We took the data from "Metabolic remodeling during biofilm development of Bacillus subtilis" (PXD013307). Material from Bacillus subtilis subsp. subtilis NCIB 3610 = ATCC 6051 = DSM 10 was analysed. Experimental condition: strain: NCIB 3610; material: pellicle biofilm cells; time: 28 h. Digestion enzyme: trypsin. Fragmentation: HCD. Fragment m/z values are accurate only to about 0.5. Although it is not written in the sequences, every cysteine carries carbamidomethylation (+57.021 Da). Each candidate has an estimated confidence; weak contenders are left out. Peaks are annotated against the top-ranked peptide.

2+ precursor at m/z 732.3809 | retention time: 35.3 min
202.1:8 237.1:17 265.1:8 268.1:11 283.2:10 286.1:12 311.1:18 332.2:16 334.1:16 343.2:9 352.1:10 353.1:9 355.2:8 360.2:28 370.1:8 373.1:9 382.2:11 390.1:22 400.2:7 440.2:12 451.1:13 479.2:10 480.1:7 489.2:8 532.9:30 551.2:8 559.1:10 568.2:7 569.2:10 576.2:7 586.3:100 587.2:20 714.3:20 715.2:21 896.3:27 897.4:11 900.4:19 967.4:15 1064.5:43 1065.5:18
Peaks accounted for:
y7: 900.4
b2: 265.1
b3: 352.1
b4: 451.1
b3-18: 334.1
a2: 237.1
ID: TYSVLPIYNHEK
Chance of being right: 90%
Modifications: none; Bond coverage: 4 of 11; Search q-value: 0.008; Source protein: Purine catabolism regulatory protein (pucR, O32138); Protein positions: 213-224; Protein's organism: Bacillus subtilis; Observed mass: 1462.747 Da; Order not shown by the fragments: T1-Y2, P6-K12